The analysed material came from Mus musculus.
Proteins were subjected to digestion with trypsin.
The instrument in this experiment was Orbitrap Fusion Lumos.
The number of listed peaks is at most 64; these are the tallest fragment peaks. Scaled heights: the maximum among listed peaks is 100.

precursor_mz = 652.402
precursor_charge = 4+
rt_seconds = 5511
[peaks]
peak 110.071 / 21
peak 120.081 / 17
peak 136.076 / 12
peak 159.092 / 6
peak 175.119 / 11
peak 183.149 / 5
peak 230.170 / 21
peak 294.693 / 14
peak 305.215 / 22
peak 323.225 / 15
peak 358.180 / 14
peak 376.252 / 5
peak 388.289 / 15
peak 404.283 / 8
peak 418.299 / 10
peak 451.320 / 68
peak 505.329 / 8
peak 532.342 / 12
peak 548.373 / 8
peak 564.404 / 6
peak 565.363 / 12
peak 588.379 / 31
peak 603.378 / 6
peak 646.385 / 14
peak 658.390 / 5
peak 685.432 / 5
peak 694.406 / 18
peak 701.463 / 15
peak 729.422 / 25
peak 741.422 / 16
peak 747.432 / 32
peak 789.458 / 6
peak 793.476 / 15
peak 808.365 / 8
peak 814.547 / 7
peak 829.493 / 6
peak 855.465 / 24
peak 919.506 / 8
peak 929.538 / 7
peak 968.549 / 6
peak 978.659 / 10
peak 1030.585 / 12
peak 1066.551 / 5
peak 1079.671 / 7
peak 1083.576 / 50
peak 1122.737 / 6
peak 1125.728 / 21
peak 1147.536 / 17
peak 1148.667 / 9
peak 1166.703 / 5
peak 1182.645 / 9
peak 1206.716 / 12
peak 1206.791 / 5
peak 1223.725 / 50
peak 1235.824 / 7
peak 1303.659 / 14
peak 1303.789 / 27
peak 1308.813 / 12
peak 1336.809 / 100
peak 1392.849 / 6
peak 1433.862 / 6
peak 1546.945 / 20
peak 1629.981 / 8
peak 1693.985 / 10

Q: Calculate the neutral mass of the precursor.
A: 2605.579 Da [(m/z − 1.00728) × 4].

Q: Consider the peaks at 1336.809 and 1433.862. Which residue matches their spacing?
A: Taking the difference yields 97.053, in agreement with proline (P), residue mass 97.053.

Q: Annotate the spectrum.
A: y1 = 451.320; y2 = 588.379; y2²⁺ = 294.693; y3 = 701.463; y4 = 814.547; b5 = 1079.671; b6 = 1166.703; b7 = 1223.725; b8 = 1336.809; b9 = 1433.862; b10 = 1546.945; b11 = 1693.985; y8-CH4SO = 1206.791; b11-CH4SO = 1629.981; a8 = 1308.813; int. PLM[Oxidation] = 358.180; imm H = 110.071; tag ion = 305.215

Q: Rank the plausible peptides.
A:
#1 [TMTpro]-K[TMTpro]EAAASGLPLM[Oxidation]VIIHK[TMTpro], confident, 99%
Apparently also in the isolation window: [TMTpro]-AGVNTVTTLVENK[TMTpro] [z=3] - b3 = 532.342; y2 = 565.363; b4 = 646.385; y3 = 694.406; b5 = 747.432; y4 = 793.476